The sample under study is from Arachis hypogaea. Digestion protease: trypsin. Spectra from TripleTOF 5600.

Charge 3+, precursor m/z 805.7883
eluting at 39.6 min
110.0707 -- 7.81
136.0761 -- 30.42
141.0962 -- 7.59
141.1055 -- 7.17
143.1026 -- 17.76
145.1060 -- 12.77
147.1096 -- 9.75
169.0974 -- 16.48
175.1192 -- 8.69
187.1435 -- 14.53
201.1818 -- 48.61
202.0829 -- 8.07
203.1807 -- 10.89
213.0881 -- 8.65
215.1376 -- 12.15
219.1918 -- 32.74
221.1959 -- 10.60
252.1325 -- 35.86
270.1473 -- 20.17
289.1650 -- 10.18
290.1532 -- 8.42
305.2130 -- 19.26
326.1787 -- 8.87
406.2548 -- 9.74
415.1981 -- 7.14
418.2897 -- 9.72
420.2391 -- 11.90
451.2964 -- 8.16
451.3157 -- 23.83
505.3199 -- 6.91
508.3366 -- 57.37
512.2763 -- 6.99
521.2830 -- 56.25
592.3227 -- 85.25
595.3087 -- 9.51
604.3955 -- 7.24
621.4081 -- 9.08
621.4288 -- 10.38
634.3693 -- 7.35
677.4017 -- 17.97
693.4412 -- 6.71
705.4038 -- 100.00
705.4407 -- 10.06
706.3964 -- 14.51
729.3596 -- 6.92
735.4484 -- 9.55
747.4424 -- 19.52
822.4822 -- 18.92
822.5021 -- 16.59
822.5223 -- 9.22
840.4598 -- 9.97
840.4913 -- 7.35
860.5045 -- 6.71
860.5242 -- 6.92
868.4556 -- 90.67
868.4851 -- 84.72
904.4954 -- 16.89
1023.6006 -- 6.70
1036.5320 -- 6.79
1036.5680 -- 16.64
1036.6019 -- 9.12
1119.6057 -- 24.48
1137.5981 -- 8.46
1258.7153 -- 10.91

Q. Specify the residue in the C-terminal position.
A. K = lysine.

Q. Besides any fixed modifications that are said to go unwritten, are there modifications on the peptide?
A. Yes. What should be reported: an iTRAQ 8-plex tag on the N-terminus and an iTRAQ 8-plex tag on K17.

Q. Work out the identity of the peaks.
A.
451.3157 → y(1) +K[iTRAQ8plex]
508.3366 → y(2) +G
621.4288 → y(3) +I
735.4484 → y(4) +N
822.5021 → y(5) +S
406.2548 → b(1) +[iTRAQ8plex]-T
521.2830 → b(2) +D
592.3227 → b(3) +A
705.4038 → b(4) +I
868.4851 → b(5) +Y
1036.5680 → b(7) +PA
1137.5981 → b(8) +T
604.3955 → y(3)-NH3
1119.6057 → b(8)-H2O
169.0974 → int. PA
187.1435 → int. TL-CO
202.0829 → int. SN
215.1376 → int. TL
136.0761 → imm(Y)
305.2130 → cleaved tag

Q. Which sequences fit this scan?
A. [iTRAQ8plex]-TDAIYPATLETISNIGK[iTRAQ8plex] [99%]

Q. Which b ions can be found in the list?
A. b1, b2, b3, b4, b5, b7 and b8.